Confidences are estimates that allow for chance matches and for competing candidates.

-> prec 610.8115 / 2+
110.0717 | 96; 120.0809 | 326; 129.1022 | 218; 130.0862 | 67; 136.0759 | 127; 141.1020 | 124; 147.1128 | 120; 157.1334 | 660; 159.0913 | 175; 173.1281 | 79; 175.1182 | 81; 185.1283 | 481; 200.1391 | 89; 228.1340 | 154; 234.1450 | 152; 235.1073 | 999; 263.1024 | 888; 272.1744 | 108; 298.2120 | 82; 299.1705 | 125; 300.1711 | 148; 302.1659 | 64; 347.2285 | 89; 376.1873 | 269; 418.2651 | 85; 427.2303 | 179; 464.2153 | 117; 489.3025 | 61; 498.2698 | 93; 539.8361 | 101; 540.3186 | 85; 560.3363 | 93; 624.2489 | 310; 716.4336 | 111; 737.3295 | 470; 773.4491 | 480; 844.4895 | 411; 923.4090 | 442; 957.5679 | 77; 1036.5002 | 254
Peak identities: 147.1128 = y_1 | 464.2153 = y_4 | 624.2489 = y_5 | 737.3295 = y_6 | 923.4090 = y_7 | 1036.5002 = y_8 | 185.1283 = b_2 | 298.2120 = b_3 | 129.1022 = y_1-H2O | 130.0862 = y_1-NH3 | 157.1334 = a_2 | 159.0913 = imm(W)
Call: AILWLC(+57.02)GMEK
Posterior probability: 99%
Mods: carbamidomethylation on C6 | Elemental formula: C55H89N13O14S2 | Matched intensity: 37% | Bonds covered: 6 of 9 | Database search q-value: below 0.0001 | Residues the ladder does not order: A1-I2, G7-E9
Probably mixed in: DFLAGGVAAAISK (2+), giving 234.1450 = y_2 | 263.1024 = b_2 | 347.2285 = y_3 | 376.1873 = b_3 | 418.2651 = y_4 | 489.3025 = y_5 | 560.3363 = y_6 | 716.4336 = y_8 | 773.4491 = y_9 | 844.4895 = y_10 | 957.5679 = y_11

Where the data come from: The sample material stems from Mus musculus. The proteins were cleaved with trypsin.